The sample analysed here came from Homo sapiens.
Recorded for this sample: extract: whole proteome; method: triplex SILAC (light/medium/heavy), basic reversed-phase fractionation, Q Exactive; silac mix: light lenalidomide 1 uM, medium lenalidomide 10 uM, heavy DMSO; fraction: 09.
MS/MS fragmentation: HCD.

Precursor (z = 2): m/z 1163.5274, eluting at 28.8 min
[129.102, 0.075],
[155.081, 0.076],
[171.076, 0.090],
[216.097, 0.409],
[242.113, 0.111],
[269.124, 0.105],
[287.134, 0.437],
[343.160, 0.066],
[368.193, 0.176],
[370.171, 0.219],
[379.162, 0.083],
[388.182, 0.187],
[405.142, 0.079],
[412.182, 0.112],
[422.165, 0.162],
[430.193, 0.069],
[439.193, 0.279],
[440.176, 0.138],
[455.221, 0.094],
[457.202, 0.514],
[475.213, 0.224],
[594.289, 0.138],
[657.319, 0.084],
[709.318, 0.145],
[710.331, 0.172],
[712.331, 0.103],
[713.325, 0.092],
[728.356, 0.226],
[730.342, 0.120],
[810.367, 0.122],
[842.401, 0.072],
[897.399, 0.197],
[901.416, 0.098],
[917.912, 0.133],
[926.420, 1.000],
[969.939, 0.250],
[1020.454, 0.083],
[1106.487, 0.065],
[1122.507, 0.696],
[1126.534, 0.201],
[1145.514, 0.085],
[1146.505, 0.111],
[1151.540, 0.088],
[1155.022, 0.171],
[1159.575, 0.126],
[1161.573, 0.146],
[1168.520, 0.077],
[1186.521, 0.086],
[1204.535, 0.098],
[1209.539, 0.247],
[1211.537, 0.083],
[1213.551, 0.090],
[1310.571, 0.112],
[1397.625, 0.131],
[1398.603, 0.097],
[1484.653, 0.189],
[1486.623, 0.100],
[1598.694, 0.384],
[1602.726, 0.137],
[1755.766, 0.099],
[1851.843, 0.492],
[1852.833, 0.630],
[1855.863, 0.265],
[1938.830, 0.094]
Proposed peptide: TNATSPGVNSSTSPQSTDKSC[+57.0215]TV, probability 99%
PTMs: carbamidomethylation on C21 | Formula: C91H152N28O41S | Monoisotopic mass: 2325.0390 Da | Precursor mass error: +0.5 ppm | Matched intensity: 71% | Source protein: SLIT-ROBO Rho GTPase-activating protein 2 (SRGAP2, O75044) | Location: 1049-1071 | Protein's organism: Homo sapiens | Order taken from the database: T1-N2, P6-V8, P14-Q15, K19-S20, C21-V23
What each peak is:
int PG 155.081
b2 216.097
int SPG 242.113
b3-18 269.124
b3 287.134
int TSPG 343.160
int PGVN 368.193
b4-18 370.171
y3 379.162
b4 388.182
int PGVNS 455.221
b5-18 457.202
b5 475.213
y5 594.289
int PQSTDK 657.319
y6 709.318
b8 728.356
y7 810.367
b9 842.401
y8 897.399
y18-17^2 917.912
y18^2 926.420
y19^2 969.939
y20^2 1020.454
y10 1122.507
precursor-17^2 1155.022
b13-18 1186.521
b13 1204.535
y11 1209.539
y12 1310.571
y13 1397.625
y14 1484.653
y15 1598.694
y18 1851.843
y18 isotope 1852.833